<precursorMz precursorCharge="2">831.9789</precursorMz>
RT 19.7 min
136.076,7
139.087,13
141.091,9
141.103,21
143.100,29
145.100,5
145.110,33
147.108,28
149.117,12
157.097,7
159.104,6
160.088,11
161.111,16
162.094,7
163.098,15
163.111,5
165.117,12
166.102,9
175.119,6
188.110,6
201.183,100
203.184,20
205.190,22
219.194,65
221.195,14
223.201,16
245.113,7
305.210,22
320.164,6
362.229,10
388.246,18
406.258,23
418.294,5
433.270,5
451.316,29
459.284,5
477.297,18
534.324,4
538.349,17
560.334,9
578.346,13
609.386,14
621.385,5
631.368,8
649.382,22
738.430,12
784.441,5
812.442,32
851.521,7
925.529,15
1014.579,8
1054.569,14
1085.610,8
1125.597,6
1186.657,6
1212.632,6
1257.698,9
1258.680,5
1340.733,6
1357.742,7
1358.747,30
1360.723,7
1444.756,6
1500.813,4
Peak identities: 451.316 y1 +K(+304.21) | 538.349 y2 +S | 609.386 y3 +A | 738.430 y4 +E | 851.521 y5 +I | 1014.579 y6 +Y | 1085.610 y7 +A | 1186.657 y8 +T | 1257.698 y9 +A | 406.258 b1 +(+304.21)-T | 477.297 b2 +A | 578.346 b3 +T | 649.382 b4 +A | 812.442 b5 +Y | 925.529 b6 +I | 1054.569 b7 +E | 1125.597 b8 +A | 1212.632 b9 +S | 459.284 b2-H2O | 560.334 b3-H2O | 631.368 b4-H2O | 621.385 a4 | 136.076 imm Y | 305.210 intact tag
Assignment: (+304.21)-TATAYIEASK(+304.21)
Match confidence: 0.99
Modifications: an iTRAQ 8-plex tag on the N-terminus and an iTRAQ 8-plex tag on K10
Intensity explained: 34%
Protein match: ATP synthase subunit d, mitochondrial (A0A3Q1G8K0)

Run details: The origin of the sample is Acanthochromis polyacanthus. Experimental condition: material: whole brain; time: juvenile, 5 weeks old; extract: protein, tryptic peptides, SCX fractionated; mixed channels: control and elevated CO2 (short-term, long-term, inter-generational) for sensitive and tolerant parental phenotypes. Digest: trypsin. Source instrument: Q Exactive HF.